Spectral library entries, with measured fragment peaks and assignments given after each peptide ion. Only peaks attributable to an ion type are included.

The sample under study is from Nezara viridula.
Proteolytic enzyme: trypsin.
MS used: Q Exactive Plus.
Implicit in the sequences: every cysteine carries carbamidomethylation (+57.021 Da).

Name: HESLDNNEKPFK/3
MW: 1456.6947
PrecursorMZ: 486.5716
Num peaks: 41
102.055 16 imm. E
110.071 100 imm. H
120.081 10 imm. F
129.102 82 y1-H2O
130.086 47 y1-NH3
147.113 61 y1
173.128 17 internal SL-CO
183.112 18 internal SL-H2O
201.123 6 internal SL
217.133 27 internal PF-CO
239.114 20 a2
245.128 23 internal PF
249.098 17 b2-H2O
267.108 64 b2
294.180 27 y2
336.128 7 b3-H2O
354.140 23 b3
373.222 6 y3-H2O
381.711 7 y6++
391.233 97 y3
438.732 15 y7++
449.214 16 b4-H2O
467.224 32 b4
480.564 6 precursor-H2O+++
480.898 18 precursor-NH3+++
519.329 22 y4
582.250 55 b5
596.303 12 y10++
630.359 10 y5-H2O
648.373 17 y5
652.309 6 y11-NH3++
656.296 6 b11++
656.803 7 b11++ 13C
696.295 26 b6
762.412 10 y6
793.309 8 b7-NH3
810.338 13 b7
876.460 7 y7
922.356 13 b8-NH3
939.378 16 b8
991.486 10 y8
Conf.: 99%

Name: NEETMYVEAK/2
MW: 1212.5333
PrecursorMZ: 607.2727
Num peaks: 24
84.045 21 imm. E-H2O
84.081 47 imm. K-NH3
87.056 30 a1
102.055 39 imm. E
104.053 8 imm. M
129.102 100 y1-H2O
130.086 19 y1-NH3
136.076 33 imm. Y
147.113 43 y1
216.098 87 a2
218.150 57 y2
226.082 40 b2-H2O
244.092 78 b2
329.181 25 y3-H2O
347.193 33 y3
356.109 9 b3-NH3
373.133 30 b3
446.261 28 y4
457.156 9 b4-NH3
609.325 64 y5
740.367 42 y6
841.411 73 y7
952.439 21 y8-H2O
970.453 63 y8
Conf.: 99%

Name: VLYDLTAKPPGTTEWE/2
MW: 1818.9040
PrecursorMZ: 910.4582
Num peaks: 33
136.075 19 imm. Y
148.060 6 y1
159.091 36 imm. W
185.164 34 a2
213.159 29 b2
215.138 6 internal LT
279.096 6 internal YD
334.138 27 y2
376.221 3 b3
392.180 22 internal LYD
491.249 19 b4
493.228 2 internal YDLT
505.263 6 internal LYDL
576.335 6 a5
583.266 13 internal PPGTTE
604.330 7 b5
687.367 7 b6-H2O
705.379 3 b6
758.407 12 b7-H2O
776.417 8 b7
819.351 8 y7
898.400 6 y8-H2O
904.514 2 b8
916.402 100 y8
1044.499 22 y9
1115.537 16 y10
1198.581 2 y11-H2O
1216.578 27 y11
1329.661 9 y12
1444.694 8 y13
1486.762 17 b14
1607.743 5 y14
1608.746 7 y14 13C
Conf.: 99%